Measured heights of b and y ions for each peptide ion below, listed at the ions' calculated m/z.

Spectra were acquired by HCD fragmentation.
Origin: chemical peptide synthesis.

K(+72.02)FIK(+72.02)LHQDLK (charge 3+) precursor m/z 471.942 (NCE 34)
147.1128	100	y_1
260.1969	99	y_2
320.6743	5	y_5(2+)
348.1918	30	b_2
461.2758	38	b_3
477.2744	11	y_7(2+)
503.2824	16	y_4
533.8164	12	y_8(2+)
577.8138	11	b_8(2+)
607.3506	30	y_9(2+)
640.3413	45	y_5
753.4254	43	y_6
953.5414	48	y_7

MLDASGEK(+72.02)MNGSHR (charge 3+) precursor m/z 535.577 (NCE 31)
175.1190	59	y_1
200.1086	1	y_3(2+)
245.1318	34	b_2
312.1779	9	y_2
351.1610	3	y_6(2+)
360.1588	19	b_3
399.2099	20	y_3
451.2191	10	y_7(2+)
456.2314	33	y_4
544.2511	16	y_9(2+)
570.2743	60	y_5
587.7671	33	y_10(2+)
623.2856	14	y_11(2+)
680.7991	100	y_12(2+)
701.3148	51	y_6
704.2920	2	b_7
737.3412	12	y_13(2+)
901.4308	3	y_7
1030.4735	2	y_8
1087.4949	17	y_9
1174.5270	15	y_10

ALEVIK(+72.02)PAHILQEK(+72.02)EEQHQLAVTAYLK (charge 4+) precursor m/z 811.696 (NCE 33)
147.1128	25	y_1
185.1284	100	b_2
260.1969	22	y_2
314.1711	62	b_3
413.2395	19	b_4
423.2602	16	y_3
494.2973	10	y_4
572.3295	13	b_14(3+)
572.3297	13	y_10(2+)
572.8398	8	b_10(2+)
595.3450	20	y_5
694.4134	9	y_6
765.4505	13	y_7
784.0849	11	y_19(3+)
789.4165	7	b_19(3+)
840.1149	44	y_21(3+)
865.4596	8	y_14(2+)
878.5346	16	y_8
906.8202	33	y_22(3+)
929.9809	8	y_15(2+)
944.5149	4	y_23(3+)
977.5377	13	y_24(3+)
994.0102	7	y_16(2+)
1006.5931	14	y_9
1020.5519	9	y_25(3+)
1050.5522	17	y_17(2+)
1051.0624	27	b_17(2+)
1107.0942	16	y_18(2+)
1119.5919	12	b_18(2+)
1143.6521	10	y_10
1144.6725	6	b_10
1175.6237	10	y_19(2+)
1183.6212	5	b_19(2+)
1259.6687	48	y_21(2+)
1271.7107	6	y_11
1359.7267	7	y_22(2+)
1400.7533	7	y_12

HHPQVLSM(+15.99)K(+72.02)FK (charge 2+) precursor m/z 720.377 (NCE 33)
147.1128	4	y_1
275.1251	100	b_2
294.1812	5	y_2
494.2973	5	y_3
583.3179	3	y_9(2+)
641.3327	2	y_4
651.8474	6	y_10(2+)
728.3647	5	y_5
841.4488	5	y_6
940.5172	4	y_7
1068.5758	2	y_8
1165.6285	48	y_9

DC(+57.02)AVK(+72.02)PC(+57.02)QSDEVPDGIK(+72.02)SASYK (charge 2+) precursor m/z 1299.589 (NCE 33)
147.1128	8	y_1
397.2082	9	y_3
555.2773	22	y_5
755.3934	25	y_6
925.4989	29	y_8
1137.5786	100	y_10
1236.6471	14	y_11
1567.7487	12	y_14

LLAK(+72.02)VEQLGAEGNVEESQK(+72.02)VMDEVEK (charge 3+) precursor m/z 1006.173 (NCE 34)
147.1128	34	y_1
227.1754	25	b_2
276.1554	33	y_2
375.2238	34	y_3
498.3286	43	b_4
504.2664	23	y_4
597.3970	27	b_5
619.2933	57	y_5
726.4396	15	b_6
750.3339	100	y_6
849.4022	89	y_7
854.4982	37	b_7
967.5823	25	b_8
984.4996	22	b_18(2+)
1024.6038	17	b_9
1049.5183	67	y_8
1177.5769	24	y_9
1264.6089	48	y_10
1393.6515	38	y_11
1494.8163	11	b_14
1522.6941	47	y_12

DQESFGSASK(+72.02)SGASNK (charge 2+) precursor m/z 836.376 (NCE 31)
147.1128	16	y_1
244.0928	100	b_2
261.1557	8	y_2
348.1878	12	y_3
373.1354	28	b_3
419.2249	6	y_4
460.1674	14	b_4
476.2463	22	y_5
533.2622	3	y_11(2+)
563.2784	41	y_6
606.7964	2	y_12(2+)
627.2676	1	b_12(2+)
650.3124	2	y_13(2+)
664.2573	2	b_6
706.3022	2	b_14(2+)
751.2893	2	b_7
763.3945	19	y_7
778.8630	2	y_15(2+)
822.3264	4	b_8
850.4265	30	y_8
921.4636	20	y_9
1008.4956	21	y_10
1065.5171	73	y_11
1109.4746	1	b_10
1212.5854	28	y_12
1299.6176	22	y_13
1428.6602	12	y_14

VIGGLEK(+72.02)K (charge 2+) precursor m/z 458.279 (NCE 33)
147.1128	8	y_1
213.1598	12	b_2
347.2289	49	y_2
476.2715	9	y_3
589.3555	5	y_4
646.3770	6	y_5
703.3985	100	y_6
816.4825	15	y_7

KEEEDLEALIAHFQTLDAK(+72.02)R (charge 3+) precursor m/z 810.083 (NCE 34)
175.1190	53	y_1
258.1448	23	b_2
387.1874	13	b_3
446.2722	58	y_3
561.2991	18	y_4
594.3120	39	y_9(2+)
629.8306	13	y_10(2+)
631.2570	16	b_5
674.3832	18	y_5
686.3726	14	y_11(2+)
689.8461	14	b_12(2+)
742.9146	10	y_12(2+)
744.3410	10	b_6
775.4308	43	y_6
873.3836	15	b_7
899.4965	8	y_15(2+)
903.4894	63	y_7
944.4207	26	b_8
957.0100	12	y_16(2+)
1021.5313	10	y_17(2+)
1050.5579	100	y_8
1057.5048	39	b_9
1086.0526	18	y_18(2+)
1150.5739	18	y_19(2+)
1170.5889	16	b_10
1187.6167	65	y_9
1241.6260	40	b_11
1258.6538	78	y_10
1371.7379	27	y_11
1484.8220	10	y_12

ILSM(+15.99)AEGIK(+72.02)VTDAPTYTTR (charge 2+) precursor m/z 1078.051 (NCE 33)
175.1190	49	y_1
227.1754	9	b_2
314.2074	15	b_3
718.3440	24	b_7
738.3781	52	y_6
809.4152	90	y_7
924.4421	26	y_8
1025.4899	82	y_9
1124.5582	53	y_10
1324.6743	100	y_11
1437.7584	24	y_12
1494.7799	72	y_13
1623.8224	26	y_14
1694.8595	10	y_15

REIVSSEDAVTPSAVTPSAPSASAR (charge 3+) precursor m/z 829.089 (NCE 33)
175.1190	34	y_1
246.1561	10	y_2
401.2087	7	b_7(2+)
422.2196	9	y_9(2+)
458.7222	5	b_8(2+)
494.2407	6	b_9(2+)
498.3035	10	b_4
585.3355	5	b_5
588.3100	19	y_6
594.2988	18	b_11(2+)
659.3471	4	y_7
746.3792	9	y_8
843.4319	100	y_9
916.4371	27	b_8
944.4796	46	y_10
987.4742	31	b_9
1043.5480	16	y_11
1086.5426	38	b_10
1114.5851	5	y_12
1187.5902	44	b_11
1298.6699	30	y_14

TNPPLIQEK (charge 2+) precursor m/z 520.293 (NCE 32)
147.1128	22	y_1
216.0979	34	b_2
276.1554	3	y_2
313.1506	1	b_3
315.6947	1	y_5(2+)
364.2211	10	y_6(2+)
404.2140	7	y_3
412.7475	100	y_7(2+)
469.7689	1	y_8(2+)
517.2980	4	y_4
630.3821	6	y_5
636.3715	1	b_6
727.4349	27	y_6
764.4301	1	b_7
824.4876	59	y_7
893.4727	1	b_8

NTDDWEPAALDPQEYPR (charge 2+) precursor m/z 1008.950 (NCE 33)
175.1190	6	y_1
216.0979	10	b_2
272.1717	7	y_2
435.2350	7	y_3
446.1518	14	b_4
564.2776	2	y_4
632.2311	5	b_5
761.2737	6	b_6
789.3890	100	y_6
904.4159	9	y_7
1017.5000	9	y_8
1088.5371	6	y_9
1159.5742	4	y_10
1256.6270	72	y_11
1385.6696	8	y_12
1571.7489	3	y_13

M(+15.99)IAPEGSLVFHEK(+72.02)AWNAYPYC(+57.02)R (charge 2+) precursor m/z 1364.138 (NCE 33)
175.1190	49	y_1
261.1267	92	b_2
332.1638	100	b_3
914.4652	11	b_9